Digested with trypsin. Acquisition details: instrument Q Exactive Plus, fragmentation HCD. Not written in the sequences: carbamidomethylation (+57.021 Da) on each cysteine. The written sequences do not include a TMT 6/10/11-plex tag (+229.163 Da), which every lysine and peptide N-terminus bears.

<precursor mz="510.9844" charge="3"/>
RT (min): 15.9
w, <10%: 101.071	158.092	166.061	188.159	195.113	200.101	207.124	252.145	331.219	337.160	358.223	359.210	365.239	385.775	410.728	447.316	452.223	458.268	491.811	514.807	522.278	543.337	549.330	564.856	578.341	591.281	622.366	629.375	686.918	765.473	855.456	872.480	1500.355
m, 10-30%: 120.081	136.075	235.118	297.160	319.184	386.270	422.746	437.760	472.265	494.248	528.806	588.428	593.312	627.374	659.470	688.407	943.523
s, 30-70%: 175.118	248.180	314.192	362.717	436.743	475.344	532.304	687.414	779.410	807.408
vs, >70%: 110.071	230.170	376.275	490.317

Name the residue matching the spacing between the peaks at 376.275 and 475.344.
A residue mass of 99.068, that of valine (V), matches the observed gap of 99.069.

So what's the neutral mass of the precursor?
1529.931 Da, from (m/z − 1.00728) × 3.

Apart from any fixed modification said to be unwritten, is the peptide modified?
No modifications to list.

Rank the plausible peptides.
1. RYPPEAIVK (confident, 99%)

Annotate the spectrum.
376.275 [y1 +K]; 475.344 [y2 +V]; 588.428 [y3 +I]; 659.470 [y4 +A]; 491.811 [y7++ +PPE]; 386.270 [b1 +R]; 549.330 [b2 +Y]; 872.480 [b5 +PPE]; 436.743 [b5++]; 943.523 [b6 +A]; 472.265 [b6++]; 528.806 [b7++ +I]; 578.341 [b8++ +V]; 532.304 [b2-NH3]; 855.456 [b5-NH3]; 136.075 [Y immonium]; 230.170 [whole tag]

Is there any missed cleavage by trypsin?
1 in total, after R1.

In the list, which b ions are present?
b1, b2, b5, b6, b7 and b8.

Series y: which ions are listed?
y1, y2, y3, y4 and y7.